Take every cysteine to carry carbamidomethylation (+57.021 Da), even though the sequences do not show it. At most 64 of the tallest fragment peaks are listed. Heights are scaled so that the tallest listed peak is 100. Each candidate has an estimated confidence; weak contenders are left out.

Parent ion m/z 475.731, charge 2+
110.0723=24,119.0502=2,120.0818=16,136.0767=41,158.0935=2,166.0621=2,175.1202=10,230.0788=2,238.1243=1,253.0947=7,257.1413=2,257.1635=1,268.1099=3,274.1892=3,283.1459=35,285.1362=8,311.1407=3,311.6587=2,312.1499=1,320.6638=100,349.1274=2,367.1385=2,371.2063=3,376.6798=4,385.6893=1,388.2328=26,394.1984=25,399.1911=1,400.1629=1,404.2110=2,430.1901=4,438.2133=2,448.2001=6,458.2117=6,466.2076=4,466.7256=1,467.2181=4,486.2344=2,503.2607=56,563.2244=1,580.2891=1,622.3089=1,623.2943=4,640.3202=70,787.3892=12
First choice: YFHDNVR (99%)
Modifications: none | Chemical formula: C43H59N13O12 | Backbone bonds with an ion: 6 of 6 | Source protein: Ran-binding protein 6 (RANBP6, O60518) | Protein's organism: Homo sapiens
Marked peaks:
110.0723,imm. H
120.0818,imm. F
136.0767,imm. Y
158.0935,y1-NH3
175.1202,y1
230.0788,int. DN
253.0947,int. HD
257.1413,int. FH-CO
257.1635,y2-NH3
274.1892,y2
283.1459,a2
285.1362,int. FH
311.1407,b2
311.6587,y5-H2O 2+
312.1499,y5-NH3 2+
320.6638,y5 2+
367.1385,int. HDN
371.2063,y3-NH3
385.6893,y6-NH3 2+
388.2328,y3
394.1984,y6 2+
400.1629,int. FHD
430.1901,b3-H2O
448.2001,b3
466.2076,int. HDNV
466.7256,parent-H2O 2+
467.2181,parent-NH3 2+
486.2344,y4-NH3
503.2607,y4
563.2244,b4
622.3089,y5-H2O
623.2943,y5-NH3
640.3202,y5
787.3892,y6

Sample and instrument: Material from Homo sapiens was analysed. Fragmentation by HCD.